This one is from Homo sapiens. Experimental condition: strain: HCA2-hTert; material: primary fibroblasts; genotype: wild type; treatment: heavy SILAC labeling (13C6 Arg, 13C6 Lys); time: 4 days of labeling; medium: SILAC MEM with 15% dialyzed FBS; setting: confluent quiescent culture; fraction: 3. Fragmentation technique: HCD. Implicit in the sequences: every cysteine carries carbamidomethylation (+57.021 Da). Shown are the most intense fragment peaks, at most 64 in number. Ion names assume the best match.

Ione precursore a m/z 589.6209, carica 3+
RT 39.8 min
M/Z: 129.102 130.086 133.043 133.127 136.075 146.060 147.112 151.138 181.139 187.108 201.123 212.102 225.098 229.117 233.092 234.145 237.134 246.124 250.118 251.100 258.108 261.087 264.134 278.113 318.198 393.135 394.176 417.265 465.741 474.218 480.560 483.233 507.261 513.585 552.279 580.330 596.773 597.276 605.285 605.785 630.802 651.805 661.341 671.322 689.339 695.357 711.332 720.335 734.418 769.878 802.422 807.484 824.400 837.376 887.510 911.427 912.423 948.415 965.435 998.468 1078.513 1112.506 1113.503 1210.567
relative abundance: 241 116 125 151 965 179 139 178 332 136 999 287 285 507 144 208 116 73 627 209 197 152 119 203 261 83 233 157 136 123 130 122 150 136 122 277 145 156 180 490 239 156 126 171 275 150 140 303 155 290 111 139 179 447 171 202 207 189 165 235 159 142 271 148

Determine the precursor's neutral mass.
The calculation (m/z − 1.00728) × 3 returns 1765.841 Da.

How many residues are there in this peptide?
Number of residues: 15.

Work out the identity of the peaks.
{"y1-H2O": 129.102, "y1-NH3": 130.086, "C(cam) immonium": 133.043, "y1": 147.112, "a2": 201.123, "b2": 229.117, "y2": 234.145, "y3": 394.176, "b8^2": 465.741, "y8-H2O^2": 474.218, "y12^3": 480.560, "y4": 507.261, "y13^3": 513.585, "b5": 552.279, "b11^2": 630.802, "y11^2": 651.805, "a6": 661.341, "b6-H2O": 671.322, "b6": 689.339, "y12-H2O^2": 711.332, "y12^2": 720.335, "y13^2": 769.878, "b7": 802.422, "y7": 837.376, "y8-NH3": 948.415, "y8": 965.435, "y9": 1078.513}

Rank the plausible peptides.
DLVHSHIQSNELCSK (prob. 99%)